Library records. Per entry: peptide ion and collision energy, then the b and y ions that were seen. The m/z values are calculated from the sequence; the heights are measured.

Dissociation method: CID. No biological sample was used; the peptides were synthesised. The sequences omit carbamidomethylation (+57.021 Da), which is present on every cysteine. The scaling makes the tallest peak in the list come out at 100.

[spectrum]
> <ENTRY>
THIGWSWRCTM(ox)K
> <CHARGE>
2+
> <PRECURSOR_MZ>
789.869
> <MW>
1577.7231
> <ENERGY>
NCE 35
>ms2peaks
239.114 44 (b2)
294.148 8 (y2)
341.669 3 (b6 2+)
352.198 51 (b3)
395.196 3 (y3)
409.219 13 (b4)
434.709 3 (b7 2+)
449.207 6 (y6 2+)
492.723 5 (y7 2+)
512.759 13 (b8 2+)
555.227 10 (y4)
585.763 10 (y8 2+)
592.775 10 (b9 2+)
595.299 32 (b5)
614.273 10 (y9 2+)
643.298 51 (b10 2+)
670.816 100 (y10 2+)
682.331 21 (b6)
711.328 36 (y5)
716.816 78 (b11 2+)
739.345 32 (y11 2+)
868.410 21 (b7)
897.407 21 (y6)
984.439 67 (y7)
1024.511 19 (b8)
1170.518 25 (y8)
1184.542 10 (b9)
1227.540 94 (y9)
1285.589 11 (b10)
1340.624 49 (y10)
1432.625 3 (b11)
1477.683 2 (y11)

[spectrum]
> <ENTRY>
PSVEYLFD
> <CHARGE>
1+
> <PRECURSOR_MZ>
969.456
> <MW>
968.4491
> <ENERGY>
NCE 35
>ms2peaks
284.160 3 (b3)
413.203 19 (b4)
557.261 8 (y4)
576.266 38 (b5)
686.303 4 (y5)
689.350 100 (b6)
785.372 4 (y6)
836.419 100 (b7)
872.404 1 (y7)

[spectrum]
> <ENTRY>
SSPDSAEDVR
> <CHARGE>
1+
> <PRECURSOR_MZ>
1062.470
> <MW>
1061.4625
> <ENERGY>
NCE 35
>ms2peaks
389.214 5 (y3)
589.294 2 (y5)
676.326 100 (y6)
789.290 1 (b8)
791.353 2 (y7)
888.358 11 (b9)
975.438 1 (y9)

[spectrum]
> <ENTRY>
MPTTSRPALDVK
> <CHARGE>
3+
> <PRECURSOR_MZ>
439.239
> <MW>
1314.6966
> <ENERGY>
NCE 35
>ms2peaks
147.113 2 (y1)
181.108 2 (y3 2+)
229.101 3 (b2)
246.181 29 (y2)
337.668 1 (b6 2+)
421.713 1 (b8 2+)
493.785 2 (y9 2+)
535.769 100 (b10 2+)
544.309 13 (y10 2+)
545.329 7 (y5)
585.303 4 (b11 2+)
592.835 88 (y11 2+)
842.419 2 (b8)

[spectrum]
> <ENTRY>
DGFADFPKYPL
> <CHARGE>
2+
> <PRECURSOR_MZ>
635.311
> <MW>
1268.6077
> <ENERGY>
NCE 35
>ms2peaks
229.155 37 (y2)
320.124 13 (b3)
391.161 9 (b4)
392.218 13 (y3)
506.188 15 (b5)
520.313 6 (y4)
521.237 5 (b9 2+)
549.287 7 (y9 2+)
569.764 34 (b10 2+)
617.366 92 (y5)
653.257 31 (b6)
750.309 3 (b7)
764.434 29 (y6)
878.404 12 (b8)
879.461 33 (y7)
950.498 25 (y8)
1041.468 100 (b9)

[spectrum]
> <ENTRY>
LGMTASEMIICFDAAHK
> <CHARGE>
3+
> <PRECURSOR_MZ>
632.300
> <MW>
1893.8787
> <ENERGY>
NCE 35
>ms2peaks
284.172 1 (y2)
302.153 3 (b3)
344.674 1 (y6 2+)
355.209 1 (y3)
403.201 5 (b4)
424.690 3 (y7 2+)
426.246 3 (y4)
474.238 6 (b5)
481.232 4 (y8 2+)
537.774 2 (y9 2+)
541.273 3 (y5)
561.270 2 (b6)
603.294 6 (y10 2+)
667.815 5 (y11 2+)
688.341 4 (y6)
690.313 2 (b7)
711.331 46 (y12 2+)
746.850 58 (y13 2+)
797.374 100 (y14 2+)
821.353 3 (b8)
848.372 6 (y7)
862.894 64 (y15 2+)
874.894 3 (b16 2+)
891.405 81 (y16 2+)
934.437 3 (b9)
961.456 3 (y8)
1047.521 1 (b10)

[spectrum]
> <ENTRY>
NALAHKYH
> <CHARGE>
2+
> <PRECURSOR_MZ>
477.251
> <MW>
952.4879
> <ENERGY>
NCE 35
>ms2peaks
156.077 39 (y1)
186.087 18 (b2)
254.137 2 (b5 2+)
292.651 8 (y4 2+)
299.171 59 (b3)
319.140 20 (y2)
328.169 8 (y5 2+)
370.208 15 (b4)
384.711 94 (y6 2+)
399.716 5 (b7 2+)
420.230 29 (y7 2+)
447.235 26 (y3)
507.267 13 (b5)
584.294 67 (y4)
635.362 14 (b6)
655.331 100 (y5)
768.415 31 (y6)
798.426 42 (b7)

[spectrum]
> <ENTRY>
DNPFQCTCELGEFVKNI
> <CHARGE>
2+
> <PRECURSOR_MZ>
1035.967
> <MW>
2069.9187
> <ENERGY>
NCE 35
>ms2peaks
374.240 9 (y3)
473.308 4 (y4)
474.198 3 (b4)
602.257 4 (b5)
620.377 10 (y5)
749.419 3 (y6)
762.288 3 (b6)
806.441 17 (y7)
863.335 3 (b7)
913.398 12 (b15 2+)
919.525 7 (y8)
921.432 100 (y15 2+)
970.419 21 (b16 2+)
978.453 6 (y16 2+)
1023.366 1 (b8)
1048.567 2 (y9)
1152.408 5 (b9)
1208.598 6 (y10)
1265.493 12 (b10)
1309.646 6 (y11)
1322.514 3 (b11)
1451.557 11 (b12)
1469.676 13 (y12)
1597.735 4 (y13)
1598.625 8 (b13)
1697.693 11 (b14)

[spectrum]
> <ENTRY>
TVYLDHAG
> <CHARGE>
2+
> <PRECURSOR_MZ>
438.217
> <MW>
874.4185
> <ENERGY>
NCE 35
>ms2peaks
201.123 32 (b2)
338.158 5 (y6 2+)
364.187 5 (b3)
365.182 2 (b6 2+)
399.162 4 (y4)
400.701 2 (b7 2+)
477.271 2 (b4)
512.246 7 (y5)
675.310 100 (y6)

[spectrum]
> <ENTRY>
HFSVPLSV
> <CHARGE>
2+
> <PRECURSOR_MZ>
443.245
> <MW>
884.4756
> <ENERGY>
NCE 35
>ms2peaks
205.118 44 (y2)
284.648 3 (b5 2+)
285.135 2 (b2)
341.190 5 (b6 2+)
372.167 2 (b3)
384.706 100 (b7 2+)
415.255 65 (y4)
471.235 46 (b4)
568.288 1 (b5)
681.372 87 (b6)
768.404 52 (b7)

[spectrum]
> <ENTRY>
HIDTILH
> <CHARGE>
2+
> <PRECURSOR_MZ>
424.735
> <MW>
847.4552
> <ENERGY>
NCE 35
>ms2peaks
156.077 84 (y1)
234.116 2 (b4 2+)
242.150 1 (y4 2+)
251.150 58 (b2)
269.161 21 (y2)
290.658 1 (b5 2+)
299.663 2 (y5 2+)
347.200 3 (b6 2+)
356.205 2 (y6 2+)
366.177 17 (b3)
382.245 2 (y3)
467.225 3 (b4)
483.293 17 (y4)
580.309 32 (b5)
598.320 89 (y5)
693.393 100 (b6)
711.404 32 (y6)